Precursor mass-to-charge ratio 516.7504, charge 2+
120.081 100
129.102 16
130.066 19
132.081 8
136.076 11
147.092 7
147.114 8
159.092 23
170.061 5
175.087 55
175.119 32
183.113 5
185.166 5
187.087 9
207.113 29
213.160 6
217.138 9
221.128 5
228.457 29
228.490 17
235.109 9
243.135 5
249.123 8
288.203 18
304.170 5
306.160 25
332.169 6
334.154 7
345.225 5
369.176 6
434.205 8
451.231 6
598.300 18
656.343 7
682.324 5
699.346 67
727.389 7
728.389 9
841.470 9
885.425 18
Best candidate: FWTFFER
Reliability: 99%
Could also be: none in contention
Elemental formula: C53H65N11O11 | Mass error: -0.2 ppm | Intensity explained: 50% | Cleavages seen: 5 of 6 | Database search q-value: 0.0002 | Taxon: Homo sapiens
Peaks accounted for:
175.119	y1
451.231	y3
598.300	y4
699.346	y5
885.425	y6
334.154	b2
434.205	y3-NH3
682.324	y5-NH3
306.160	a2
221.128	int(TF-CO)
249.123	int(TF)
120.081	imm F
159.092	imm W

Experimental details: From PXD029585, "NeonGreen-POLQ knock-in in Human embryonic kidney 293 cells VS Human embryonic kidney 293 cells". Sample source (organism): Homo sapiens. Nuclear extracts (5 mg) immunoprecipitated with mNeonGreen-Trap magnetic agarose beads, on-bead trypsin/LysC digestion, C18 StageTip desalting; label-free nanoLC-MS/MS on Orbitrap Exploris 480. Proteins were subjected to digestion with trypsin. Instrument: Orbitrap Exploris 480, HCD.